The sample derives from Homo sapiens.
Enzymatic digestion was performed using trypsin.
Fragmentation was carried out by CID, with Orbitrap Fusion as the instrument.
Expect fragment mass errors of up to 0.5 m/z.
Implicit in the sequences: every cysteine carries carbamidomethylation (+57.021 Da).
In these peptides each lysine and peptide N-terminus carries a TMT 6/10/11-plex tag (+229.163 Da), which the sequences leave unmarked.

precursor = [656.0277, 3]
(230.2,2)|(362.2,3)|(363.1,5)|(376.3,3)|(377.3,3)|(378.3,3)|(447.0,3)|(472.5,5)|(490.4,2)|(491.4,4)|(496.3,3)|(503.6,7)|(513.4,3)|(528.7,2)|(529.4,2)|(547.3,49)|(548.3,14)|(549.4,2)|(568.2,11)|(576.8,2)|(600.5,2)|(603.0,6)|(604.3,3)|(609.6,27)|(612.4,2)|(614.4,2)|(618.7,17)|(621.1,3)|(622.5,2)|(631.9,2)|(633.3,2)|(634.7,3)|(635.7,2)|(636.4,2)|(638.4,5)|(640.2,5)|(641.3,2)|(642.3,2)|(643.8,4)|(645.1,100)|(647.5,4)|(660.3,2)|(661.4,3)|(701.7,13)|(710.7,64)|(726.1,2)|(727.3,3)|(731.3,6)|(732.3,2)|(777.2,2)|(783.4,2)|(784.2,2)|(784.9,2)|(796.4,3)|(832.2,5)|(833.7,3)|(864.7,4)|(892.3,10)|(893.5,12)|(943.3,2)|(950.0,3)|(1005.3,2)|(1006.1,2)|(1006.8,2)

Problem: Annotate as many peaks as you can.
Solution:
* 645.1 = b10-H2O^2
* 710.7 = b11^2
* 547.3 = y5
* 618.7 = b9^2
* 548.3 = y5+i
* 568.2 = b8^2
* 892.3 = b6
* 731.3 = y7
* 363.1 = y3
* 832.2 = y8
* 513.4 = b3
* 727.3 = y13^2
* 642.3 = y6-H2O
* 660.3 = y6
* 732.3 = y7+i

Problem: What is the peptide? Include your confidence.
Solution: ALVTYDLETAIPSSTR
Assignment confidence: 0.99
Alternatives: none